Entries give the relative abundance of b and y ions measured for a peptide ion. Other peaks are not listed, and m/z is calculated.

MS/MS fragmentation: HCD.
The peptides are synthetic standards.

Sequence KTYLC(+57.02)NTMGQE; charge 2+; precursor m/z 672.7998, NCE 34
148.060, int 100 y1
230.150, int 10 b2
276.119, int 10 y2
333.140, int 9 y3
393.213, int 8 b3
441.213, int 18 b7²⁺
464.181, int 3 y4
506.297, int 14 b4
666.328, int 11 b5
780.371, int 8 b6
881.419, int 23 b7
1012.459, int 8 b8
1069.480, int 7 b9
1197.539, int 4 b10

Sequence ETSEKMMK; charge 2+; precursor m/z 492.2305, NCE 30
147.113, int 83 y1
231.098, int 10 b2
278.153, int 46 y2
377.185, int 42 y6²⁺
409.194, int 39 y3
427.709, int 69 y7²⁺
537.289, int 30 y4
666.331, int 33 y5
706.308, int 8 b6
753.363, int 100 y6
837.348, int 7 b7
854.411, int 25 y7

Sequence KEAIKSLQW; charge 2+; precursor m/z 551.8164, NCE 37
205.097, int 84 y1
258.145, int 46 b2
329.182, int 61 b3
333.156, int 32 y2
385.742, int 17 b7²⁺
442.266, int 100 b4
449.771, int 7 b8²⁺
570.361, int 37 b5
657.393, int 17 b6
661.367, int 62 y5
770.477, int 40 b7
774.451, int 20 y6
845.488, int 42 y7
898.536, int 26 b8
974.531, int 31 y8

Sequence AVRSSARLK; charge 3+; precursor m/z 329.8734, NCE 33
147.113, int 71 y1
171.113, int 10 b2
260.197, int 13 y2
327.214, int 5 b3
364.712, int 47 b7²⁺
409.254, int 36 y7²⁺
416.298, int 10 y3
458.788, int 100 y8²⁺
487.335, int 18 y4
501.278, int 12 b5
572.315, int 9 b6
574.367, int 10 y5
661.399, int 35 y6

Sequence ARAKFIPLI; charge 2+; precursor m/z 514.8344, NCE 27
132.102, int 4 y1
228.146, int 1 b2
245.186, int 8 y2
287.677, int 1 b5²⁺
299.183, int 1 b3
342.239, int 79 y3
344.219, int 6 b6²⁺
392.745, int 55 b7²⁺
401.265, int 1 y7²⁺
427.278, int 4 b4
449.287, int 94 b8²⁺
455.323, int 3 y4
479.316, int 1 y8²⁺
574.346, int 9 b5
687.430, int 100 b6
784.483, int 4 b7
801.523, int 3 y7
897.567, int 5 b8

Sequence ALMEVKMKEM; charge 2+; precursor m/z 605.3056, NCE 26
150.058, int 14 y1
185.128, int 41 b2
279.101, int 11 y2
316.169, int 13 b3
407.196, int 10 y3
445.212, int 19 b4
447.725, int 8 y7²⁺
466.259, int 3 b8²⁺
513.245, int 100 y8²⁺
530.780, int 47 b9²⁺
538.236, int 14 y4
544.280, int 13 b5
569.787, int 27 y9²⁺
666.331, int 31 y5
672.375, int 4 b6
765.400, int 36 y6
803.415, int 18 b7
894.442, int 46 y7
931.510, int 25 b8
1025.483, int 69 y8
1060.553, int 8 b9

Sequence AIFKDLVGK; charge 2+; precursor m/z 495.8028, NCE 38
147.113, int 35 y1
185.128, int 44 b2
204.134, int 100 y2
303.203, int 43 y3
330.208, int 7 y6²⁺
332.197, int 6 b3
403.742, int 23 y7²⁺
416.287, int 33 y4
460.284, int 8 y8²⁺
460.292, int 8 b4
531.314, int 69 y5
575.319, int 28 b5
659.409, int 65 y6
688.403, int 16 b6
787.471, int 3 b7
806.477, int 84 y7
919.561, int 3 y8